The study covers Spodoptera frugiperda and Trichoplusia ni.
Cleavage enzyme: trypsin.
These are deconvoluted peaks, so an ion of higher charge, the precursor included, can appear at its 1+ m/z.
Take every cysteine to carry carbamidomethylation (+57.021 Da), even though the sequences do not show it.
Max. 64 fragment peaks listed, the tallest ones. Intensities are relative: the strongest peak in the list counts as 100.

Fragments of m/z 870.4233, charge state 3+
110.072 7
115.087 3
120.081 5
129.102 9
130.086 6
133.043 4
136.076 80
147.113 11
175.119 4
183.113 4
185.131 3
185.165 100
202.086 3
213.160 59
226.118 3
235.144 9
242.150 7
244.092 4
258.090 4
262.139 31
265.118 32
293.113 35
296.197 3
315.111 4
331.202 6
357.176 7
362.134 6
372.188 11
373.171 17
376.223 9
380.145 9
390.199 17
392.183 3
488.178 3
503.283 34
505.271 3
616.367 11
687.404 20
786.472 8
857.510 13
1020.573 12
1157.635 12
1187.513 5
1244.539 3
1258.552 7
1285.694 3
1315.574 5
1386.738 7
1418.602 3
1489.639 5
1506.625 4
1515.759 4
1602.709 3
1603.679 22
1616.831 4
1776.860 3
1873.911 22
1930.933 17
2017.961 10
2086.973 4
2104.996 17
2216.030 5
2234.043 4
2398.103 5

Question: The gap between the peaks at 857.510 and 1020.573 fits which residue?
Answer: The gap amounts to 163.063; the matching residue is tyrosine (Y) at residue mass 163.063.

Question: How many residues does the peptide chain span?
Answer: 23 amino acid residues.

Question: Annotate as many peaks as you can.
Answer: a2 (185.165); immonium Y (136.076); b2 (213.160); internal-YE (293.113); y4 (503.283); internal-YE-CO (265.118); y2 (262.139); y16 (1873.911); y6 (687.404); y17 (1930.933); y19 (2104.996); y3-NH3 (373.171); y3 (390.199); y8 (857.510); y10 (1157.635); y9 (1020.573); y3-H2O (372.188); y5 (616.367); y1 (147.113); y18 (2017.961); y1-H2O (129.102); internal-YES (380.145); b3 (376.223); y7 (786.472); immonium H (110.072); y12 (1386.738); internal-LQD (357.176); internal-LQ (242.150); y1-NH3 (130.086); internal-YES-H2O (362.134); y20-H2O (2216.030); internal-PC (258.090); y19-H2O (2086.973); y20 (2234.043); y14 (1616.831); internal-QD (244.092); internal-GPC (315.111); immonium C(cam) (133.043); b4 (505.271); internal-VYE (392.183); y11 (1285.694); y15 (1776.860); internal-PCTE (488.178)

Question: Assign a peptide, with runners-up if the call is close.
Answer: IVYESSGPCTETQHYAVAILQDK
Confidence: 99%

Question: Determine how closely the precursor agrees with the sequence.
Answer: From the calculated m/z, 870.4232, an error of +0.1 ppm follows.

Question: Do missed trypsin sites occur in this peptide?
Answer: There are none.